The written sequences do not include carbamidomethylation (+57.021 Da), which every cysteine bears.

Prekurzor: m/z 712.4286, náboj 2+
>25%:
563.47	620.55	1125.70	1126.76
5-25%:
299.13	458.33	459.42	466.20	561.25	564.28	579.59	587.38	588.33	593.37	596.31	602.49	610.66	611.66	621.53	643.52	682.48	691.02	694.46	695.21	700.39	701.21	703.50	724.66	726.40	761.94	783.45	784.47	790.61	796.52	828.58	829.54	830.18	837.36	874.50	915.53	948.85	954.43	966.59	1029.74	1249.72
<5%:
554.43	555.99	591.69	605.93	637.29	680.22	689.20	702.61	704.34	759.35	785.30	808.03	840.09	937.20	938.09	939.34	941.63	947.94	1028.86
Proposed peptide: ALNPSLQIEGLLR
Match confidence: firm
PTMs: none | Chemical formula: C63H110N18O19 | Precursor mass error: +16.3 ppm | Matched intensity: 61%
Matched peaks:
299.13 b3
458.33 y4
459.42 y4 13C
466.20 b5-NH3
563.47 y10++
587.38 y5
588.33 y5 13C
596.31 b6
620.55 y11++
682.48 y6-H2O
700.39 y6
703.50 p-H2O++
828.58 y7
829.54 y7 13C
837.36 b8
941.63 y8
966.59 b9
1125.70 y10
1126.76 y10 13C
1249.72 b12

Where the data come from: Digestion enzyme: trypsin. Instrument: Orbitrap Fusion, CID. Fragment masses are of low resolution, good to about 0.5 m/z.